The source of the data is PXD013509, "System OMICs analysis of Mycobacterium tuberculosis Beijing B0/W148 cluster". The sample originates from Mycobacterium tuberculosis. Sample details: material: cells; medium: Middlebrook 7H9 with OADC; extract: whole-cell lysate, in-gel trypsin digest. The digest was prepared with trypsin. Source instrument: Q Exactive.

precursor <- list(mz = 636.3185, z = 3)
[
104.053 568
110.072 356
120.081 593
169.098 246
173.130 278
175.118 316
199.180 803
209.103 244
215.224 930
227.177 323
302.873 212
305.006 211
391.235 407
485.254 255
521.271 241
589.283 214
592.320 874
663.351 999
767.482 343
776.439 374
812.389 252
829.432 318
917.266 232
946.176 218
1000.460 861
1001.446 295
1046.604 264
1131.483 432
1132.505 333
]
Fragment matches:
175.118: y1 +R
485.254: y3 +FY
1000.460: y8
209.103: b2 +HA
592.320: b7
663.351: b8 +A
776.439: b9 +I
104.053: Imm-M
110.072: Imm-H
120.081: Imm-F
Top hit: HAALGAAAIMGMNNVFYR (90%)
Modified residues: none
Calculated monoisotopic mass: 1905.9342 Da
Share of listed intensity explained: 45%
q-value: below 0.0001
Protein's organism: Mycobacterium tuberculosis
Neutral mass: 1905.934 Da